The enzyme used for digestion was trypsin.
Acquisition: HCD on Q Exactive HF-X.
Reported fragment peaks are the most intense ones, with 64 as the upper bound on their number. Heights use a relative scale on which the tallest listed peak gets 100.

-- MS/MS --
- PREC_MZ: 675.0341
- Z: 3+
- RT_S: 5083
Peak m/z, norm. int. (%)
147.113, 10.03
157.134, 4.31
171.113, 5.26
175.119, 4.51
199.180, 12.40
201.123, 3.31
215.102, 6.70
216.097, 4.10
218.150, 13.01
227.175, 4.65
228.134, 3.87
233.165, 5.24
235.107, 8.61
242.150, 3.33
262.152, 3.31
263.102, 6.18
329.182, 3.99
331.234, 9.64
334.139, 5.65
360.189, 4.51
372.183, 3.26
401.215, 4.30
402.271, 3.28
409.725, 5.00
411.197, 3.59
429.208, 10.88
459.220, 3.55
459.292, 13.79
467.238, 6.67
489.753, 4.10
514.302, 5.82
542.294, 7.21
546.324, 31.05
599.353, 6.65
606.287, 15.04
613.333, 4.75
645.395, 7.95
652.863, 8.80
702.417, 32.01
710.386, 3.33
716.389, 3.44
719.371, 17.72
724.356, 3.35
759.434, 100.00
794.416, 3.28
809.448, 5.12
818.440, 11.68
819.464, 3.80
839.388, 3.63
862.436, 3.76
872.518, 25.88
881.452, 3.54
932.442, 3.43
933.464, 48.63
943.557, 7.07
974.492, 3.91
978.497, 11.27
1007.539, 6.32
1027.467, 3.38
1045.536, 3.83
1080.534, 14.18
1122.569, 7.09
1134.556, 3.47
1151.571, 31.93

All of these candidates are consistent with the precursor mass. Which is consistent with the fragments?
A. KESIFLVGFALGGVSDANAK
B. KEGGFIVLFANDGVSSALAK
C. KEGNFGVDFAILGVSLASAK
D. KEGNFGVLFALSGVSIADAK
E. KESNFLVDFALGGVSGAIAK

Candidate E, KESNFLVDFALGGVSGAIAK.

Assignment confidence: 0.99
Peak annotations: y9+ at 759.434, b8+ at 933.464, y8+ at 702.417, b10+ at 1151.571, y6+ at 546.324, y10+ at 872.518, b6+ at 719.371, b5+ at 606.287, b9+ at 1080.534, y5+ at 459.292, y2+ at 218.150, b7+ at 818.440, y1+ at 147.113, y3+ at 331.234, y14++ at 652.863, int. DF-CO at 235.107, y7+ at 645.395, y11+ at 943.557, int. VD at 215.102, b8++ at 467.238, int. DF at 263.102, int. DFA at 334.139, int. LG at 171.113, b7++ at 409.725, b6++ at 360.189, int. SGA at 216.097, int. SGAI at 329.182, int. LGG at 228.134, b4+ at 459.220, b10-NH3+ at 1134.556, int. ALG at 242.150, y2-NH3+ at 201.123, y4+ at 402.271